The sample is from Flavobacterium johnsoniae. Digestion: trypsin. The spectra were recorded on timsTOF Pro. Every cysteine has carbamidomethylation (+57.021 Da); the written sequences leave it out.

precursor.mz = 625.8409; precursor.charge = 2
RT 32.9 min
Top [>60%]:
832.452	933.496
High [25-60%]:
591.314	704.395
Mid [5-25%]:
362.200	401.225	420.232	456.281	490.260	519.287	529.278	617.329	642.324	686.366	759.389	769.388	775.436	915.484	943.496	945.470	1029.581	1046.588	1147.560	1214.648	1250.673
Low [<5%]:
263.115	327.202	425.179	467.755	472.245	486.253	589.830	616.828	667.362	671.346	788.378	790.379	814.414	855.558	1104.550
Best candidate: GFLTGAITQNTK [0.99]
Theoretical neutral mass: 1249.6667 Da | Bond coverage: 9 of 11 | Protein match: Predicted oxidoreductase (SAMN05444388_103150, A0A1M5KNL2) | Position in protein: 206-217 | Species: Flavobacterium johnsoniae | Measured neutral mass: 1249.667 Da | Order taken from the database: G1-F2, N10-T11
Matched peaks: 362.200 -> y3, 401.225 -> b4-H2O, 472.245 -> y4-H2O, 490.260 -> y4, 529.278 -> b6-H2O, 591.314 -> y5, 616.828 -> prec-H2O^2, 617.329 -> prec-NH3^2, 704.395 -> y6, 775.436 -> y7, 832.452 -> y8, 915.484 -> y9-H2O, 933.496 -> y9, 1046.588 -> y10, 1104.550 -> b11, 1250.673 -> prec